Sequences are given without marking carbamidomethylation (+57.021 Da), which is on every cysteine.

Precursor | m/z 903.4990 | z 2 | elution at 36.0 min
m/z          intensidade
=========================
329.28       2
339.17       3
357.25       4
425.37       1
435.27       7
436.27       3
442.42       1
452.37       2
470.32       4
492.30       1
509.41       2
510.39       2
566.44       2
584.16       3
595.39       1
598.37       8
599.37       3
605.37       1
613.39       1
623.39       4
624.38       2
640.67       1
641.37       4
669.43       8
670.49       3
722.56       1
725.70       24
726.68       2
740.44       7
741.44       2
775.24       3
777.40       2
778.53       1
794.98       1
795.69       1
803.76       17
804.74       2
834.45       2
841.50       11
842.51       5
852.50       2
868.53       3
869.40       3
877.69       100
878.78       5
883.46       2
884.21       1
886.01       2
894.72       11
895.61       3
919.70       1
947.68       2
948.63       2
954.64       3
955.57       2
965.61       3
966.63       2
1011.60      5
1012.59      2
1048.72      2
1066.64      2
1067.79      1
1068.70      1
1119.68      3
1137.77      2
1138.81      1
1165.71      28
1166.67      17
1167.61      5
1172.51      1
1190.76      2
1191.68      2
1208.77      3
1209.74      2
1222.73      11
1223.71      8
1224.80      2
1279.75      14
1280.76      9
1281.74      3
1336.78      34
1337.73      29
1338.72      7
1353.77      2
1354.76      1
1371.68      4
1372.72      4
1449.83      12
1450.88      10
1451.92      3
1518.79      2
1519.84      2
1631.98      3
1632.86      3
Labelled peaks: 435.27 (y3), 598.37 (y4), 669.43 (y5), 740.44 (y6), 841.50 (y7), 954.64 (y8), 1011.60 (y9), 1165.71 (y11), 1222.73 (y12), 1279.75 (y13), 1336.78 (y14), 1449.83 (y15), 725.70 (y15²⁺), 803.76 (y17²⁺), 357.25 (b4), 470.32 (b5), 641.37 (b8), 852.50 (b11), 965.61 (b12), 1066.64 (b13), 1137.77 (b14), 1208.77 (b15), 1371.68 (b16), 1518.79 (b17), 1631.98 (b18), 339.17 (b4-H2O), 452.37 (b5-H2O), 509.41 (b6-H2O), 623.39 (b8-H2O), 947.68 (b12-H2O), 1048.72 (b13-H2O), 1119.68 (b14-H2O), 1190.76 (b15-H2O), 329.28 (a4), 894.72 (precursor-H2O²⁺), 436.27 (y3 M+1), 599.37 (y4 M+1), 624.38 (b8-H2O M+1), 670.49 (y5 M+1), 741.44 (y6 M+1), 842.51 (y7 M+1), 948.63 (b12-H2O M+1), 966.63 (b12 M+1), 1012.59 (y9 M+1), 1067.79 (b13 M+1), 1138.81 (b14 M+1), 1166.67 (y11 M+1), 1209.74 (b15 M+1), 1223.71 (y12 M+1), 1280.76 (y13 M+1), 1337.73 (y14 M+1), 1372.72 (b16 M+1), 1450.88 (y15 M+1), 1519.84 (b17 M+1), 1632.86 (b18 M+1)
ID: SIGVIGGGPGGLTAAYFLR, 0.99
PTMs: none
Monoisotopic mass: 1804.9836 Da
Precursor mass error: -0.1 ppm

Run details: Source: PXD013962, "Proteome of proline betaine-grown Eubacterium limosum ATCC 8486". Species of origin: Eubacterium limosum. Conditions of this sample: strain: ATCC 8486; material: cells; medium: defined medium with 50 mM proline betaine; treatment: growth substrate proline betaine. Peptides were generated by digestion with trypsin. The mass spectrometer was Orbitrap Fusion. The fragment scans are low resolution (about ±0.5 m/z).